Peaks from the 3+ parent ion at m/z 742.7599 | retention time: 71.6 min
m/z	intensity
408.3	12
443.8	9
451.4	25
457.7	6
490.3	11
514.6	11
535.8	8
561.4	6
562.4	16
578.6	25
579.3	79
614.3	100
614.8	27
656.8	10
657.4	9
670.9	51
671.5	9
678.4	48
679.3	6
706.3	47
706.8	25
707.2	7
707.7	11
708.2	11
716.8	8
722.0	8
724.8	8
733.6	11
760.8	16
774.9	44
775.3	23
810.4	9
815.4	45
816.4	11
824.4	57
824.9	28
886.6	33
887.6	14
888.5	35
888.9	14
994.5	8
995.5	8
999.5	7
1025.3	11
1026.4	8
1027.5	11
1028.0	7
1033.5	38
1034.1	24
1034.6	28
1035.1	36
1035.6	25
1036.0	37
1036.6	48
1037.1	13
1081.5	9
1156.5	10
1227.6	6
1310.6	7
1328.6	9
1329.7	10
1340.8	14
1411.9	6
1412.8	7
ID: (tmtpro)-MNLNHLEAIAHVQK(tmtpro) (prob. 0.99)
Modifications: a TMTpro tag on the N-terminus and a TMTpro tag on K14; Formula: C86[13C]14H166N24[15N]4O26S; Error: -0.9 ppm; Intensity explained: 54%; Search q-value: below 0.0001; Protein: Triosephosphate isomerase (tpiA, A0A291Q5X7); Residues: 17-30; Protein's organism: Streptomyces formicae; Observed mass: 2225.258 Da; Order taken from the database: M1-H5
Explained peaks:
- y1, 451.4
- y2, 579.3
- y3, 678.4
- y4, 815.4
- y5, 886.6
- y5 2+, 443.8
- y7 2+, 535.8
- y9 2+, 656.8
- b5 2+, 457.7
- b6, 1027.5
- b7, 1156.5
- b8, 1227.6
- b8 2+, 614.3
- b9, 1340.8
- b9 2+, 670.9
- b10, 1411.9
- b10 2+, 706.3
- b11 2+, 774.9
- b12 2+, 824.4
- b13 2+, 888.5
- y2-H2O, 561.4
- y2-NH3, 562.4
- a1 or y4 2+, 408.3
- y3 isotope, 679.3
- y4 isotope, 816.4
- y5 isotope, 887.6
- b10 isotope, 1412.8

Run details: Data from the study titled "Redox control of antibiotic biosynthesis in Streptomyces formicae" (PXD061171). The analysed material came from Streptomyces formicae. Biomass from SFM agar (5 days, cellophane) lysed in SDS, chloroform/methanol precipitation, trypsin digestion in SDC, TMT16plex labelling, pooled, high-pH reversed-phase fractionation, LC-MS/MS on Orbitrap Eclipse. Sample conditions: material: whole-cell biomass; medium: SFM agar; time: 5 days growth. Enzymatic digestion was performed using trypsin. The instrument was Orbitrap Eclipse, and the fragmentation method was CID. Low-resolution MS/MS; allow 0.5 m/z on fragment masses.